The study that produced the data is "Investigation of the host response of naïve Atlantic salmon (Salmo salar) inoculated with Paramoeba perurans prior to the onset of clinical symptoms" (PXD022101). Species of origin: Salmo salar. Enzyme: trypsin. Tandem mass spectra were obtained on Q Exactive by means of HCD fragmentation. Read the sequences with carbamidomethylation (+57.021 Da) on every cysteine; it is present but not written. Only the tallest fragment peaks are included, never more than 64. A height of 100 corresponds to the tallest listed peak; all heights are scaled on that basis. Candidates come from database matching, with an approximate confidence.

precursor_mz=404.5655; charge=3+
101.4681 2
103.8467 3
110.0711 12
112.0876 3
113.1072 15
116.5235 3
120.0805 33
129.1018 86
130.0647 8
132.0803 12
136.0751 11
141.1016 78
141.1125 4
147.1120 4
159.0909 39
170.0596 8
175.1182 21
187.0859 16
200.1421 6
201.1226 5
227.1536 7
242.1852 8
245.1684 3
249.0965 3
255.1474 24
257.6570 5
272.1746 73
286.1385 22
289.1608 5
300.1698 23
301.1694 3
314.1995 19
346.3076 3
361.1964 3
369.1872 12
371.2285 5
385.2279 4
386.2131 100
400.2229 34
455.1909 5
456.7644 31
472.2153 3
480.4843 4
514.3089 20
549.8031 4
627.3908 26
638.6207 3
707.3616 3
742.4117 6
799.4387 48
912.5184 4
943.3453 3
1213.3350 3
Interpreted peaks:
| m/z | ion |
|---|---|
| 175.1182 | y1 |
| 289.1608 | y2 |
| 386.2131 | y3 |
| 514.3089 | y4 |
| 257.6570 | y4 2+ |
| 627.3908 | y5 |
| 314.1995 | y5 2+ |
| 742.4117 | y6 |
| 799.4387 | y7 |
| 400.2229 | y7 2+ |
| 912.5184 | y8 |
| 456.7644 | y8 2+ |
| 549.8031 | y9 2+ |
| 300.1698 | b2 |
| 369.1872 | y3-NH3 |
| 272.1746 | a2 |
| 242.1852 | LK internal |
| 286.1385 | IGD internal |
| 472.2153 | WIGD internal |
| 112.0876 | R-NH3 immonium |
| 159.0909 | W immonium |
Peptide: IWIGDLKPNR, probability 90%
Mods: none | Elemental formula: C56H90N16O14 | Precursor mass error: -6.2 ppm | Backbone bonds with an ion: 9 of 9 | Measured neutral mass: 1210.675 Da | Order taken from the database: none